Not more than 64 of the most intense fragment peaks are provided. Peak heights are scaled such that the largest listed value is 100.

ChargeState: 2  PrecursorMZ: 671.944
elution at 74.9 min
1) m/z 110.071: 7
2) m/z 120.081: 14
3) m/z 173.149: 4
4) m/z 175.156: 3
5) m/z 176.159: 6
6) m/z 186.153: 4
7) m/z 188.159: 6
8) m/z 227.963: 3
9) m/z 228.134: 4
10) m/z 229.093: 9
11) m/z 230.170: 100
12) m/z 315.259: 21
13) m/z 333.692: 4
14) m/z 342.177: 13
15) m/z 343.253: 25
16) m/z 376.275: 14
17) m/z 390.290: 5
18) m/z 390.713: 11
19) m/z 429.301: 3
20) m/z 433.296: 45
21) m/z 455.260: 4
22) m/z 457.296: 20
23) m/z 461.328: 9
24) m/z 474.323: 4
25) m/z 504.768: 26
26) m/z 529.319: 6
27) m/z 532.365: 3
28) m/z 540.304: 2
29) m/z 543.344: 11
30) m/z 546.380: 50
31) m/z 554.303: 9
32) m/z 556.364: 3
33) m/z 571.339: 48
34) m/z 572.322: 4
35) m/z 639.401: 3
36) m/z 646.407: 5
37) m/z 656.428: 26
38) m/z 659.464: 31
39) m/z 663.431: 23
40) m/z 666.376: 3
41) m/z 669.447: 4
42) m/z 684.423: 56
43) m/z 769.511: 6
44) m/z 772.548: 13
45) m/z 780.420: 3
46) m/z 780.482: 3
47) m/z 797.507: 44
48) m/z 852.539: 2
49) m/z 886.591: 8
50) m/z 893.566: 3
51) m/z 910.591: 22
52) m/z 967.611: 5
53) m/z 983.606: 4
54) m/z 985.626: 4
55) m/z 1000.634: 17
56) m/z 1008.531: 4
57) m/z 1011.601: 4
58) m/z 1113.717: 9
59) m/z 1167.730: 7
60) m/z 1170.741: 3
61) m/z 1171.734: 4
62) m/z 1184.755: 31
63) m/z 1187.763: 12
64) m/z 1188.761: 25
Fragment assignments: y1 +K[+229.1629] (376.275); y2 +G (433.296); y3 +L (546.380); y4 +I (659.464); y5 +L (772.548); y6 +N (886.591); y7 +N (1000.634); b1 +[+229.1629]-L (343.253); b2 +N (457.296); b3 +N (571.339); b4 +L (684.423); b5 +I (797.507); b6 +L (910.591); b7 +G (967.611); y7-NH3 (983.606); b5-NH3 (780.482); b6-NH3 (893.566); a1 (315.259); a2 (429.301); a3 (543.344); a4 (656.428); a5 (769.511); precursor-NH3^2 (663.431); internal NL (228.134); internal NN (229.093); internal NNL (342.177); internal NNLI (455.260); tag ion (230.170)
Rank 1: [+229.1629]-LNNLILGK[+229.1629]
Estimated confidence: very strong, 99%
Modifications: a TMT 6/10/11-plex tag on the N-terminus and a TMT 6/10/11-plex tag on K8
Theoretical neutral mass: 1341.8750 Da
Explained intensity: 71%
Bond coverage: 7 of 7
Source protein: non-specific serine/threonine protein kinase (sti, M9PI41)
Protein positions: 15-22
Organism: Drosophila melanogaster
Order not shown by the fragments: none

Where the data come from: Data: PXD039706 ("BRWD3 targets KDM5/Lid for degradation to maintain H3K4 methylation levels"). Sample organism: Drosophila melanogaster. Recorded for this sample: material: embryos; time: 18-24 h after egg laying; extract: anti-HA immunoprecipitation; mixed conditions: BRWD3-HA IP and Oregon-R control IP, 3 replicates each. The digesting enzyme was trypsin. Fragmentation was carried out by HCD, with Orbitrap Fusion as the instrument.